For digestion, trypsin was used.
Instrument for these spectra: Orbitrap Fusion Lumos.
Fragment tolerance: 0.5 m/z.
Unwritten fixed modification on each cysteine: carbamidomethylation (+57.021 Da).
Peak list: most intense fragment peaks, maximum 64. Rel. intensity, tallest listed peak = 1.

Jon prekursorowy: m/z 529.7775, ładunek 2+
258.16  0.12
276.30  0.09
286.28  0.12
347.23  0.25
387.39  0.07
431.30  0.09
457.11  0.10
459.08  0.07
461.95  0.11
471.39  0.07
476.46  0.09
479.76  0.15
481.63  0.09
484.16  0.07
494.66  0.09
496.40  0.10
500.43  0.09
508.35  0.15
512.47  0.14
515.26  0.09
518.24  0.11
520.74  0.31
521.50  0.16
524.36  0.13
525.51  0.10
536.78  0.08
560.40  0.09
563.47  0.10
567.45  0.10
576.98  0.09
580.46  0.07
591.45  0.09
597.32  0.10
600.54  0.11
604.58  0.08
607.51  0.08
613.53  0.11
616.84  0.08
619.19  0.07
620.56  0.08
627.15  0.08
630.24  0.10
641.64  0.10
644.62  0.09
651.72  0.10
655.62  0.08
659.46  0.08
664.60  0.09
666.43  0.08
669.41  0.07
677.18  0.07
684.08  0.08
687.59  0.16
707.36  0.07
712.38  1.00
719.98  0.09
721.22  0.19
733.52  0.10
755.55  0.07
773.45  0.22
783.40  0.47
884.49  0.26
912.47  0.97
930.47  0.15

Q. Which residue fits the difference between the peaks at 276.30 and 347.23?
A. The two peaks differ by 70.93; this matches alanine (A), residue mass 71.04.

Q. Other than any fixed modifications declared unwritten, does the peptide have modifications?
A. Yes, the peptide carries acetylation on the N-terminus.

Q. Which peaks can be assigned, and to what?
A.
258.16,a2 or y2-H2O
276.30,y2
286.28,b2
347.23,y3
387.39,y7++
496.40,b4
520.74,parent-H2O++
580.46,b5-NH3
597.32,b5
712.38,b6
773.45,y7
783.40,b7
912.47,b8

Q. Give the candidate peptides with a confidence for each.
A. [Acetyl]-SRPLTDAEK, 99%

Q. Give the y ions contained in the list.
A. y2, y3 and y7.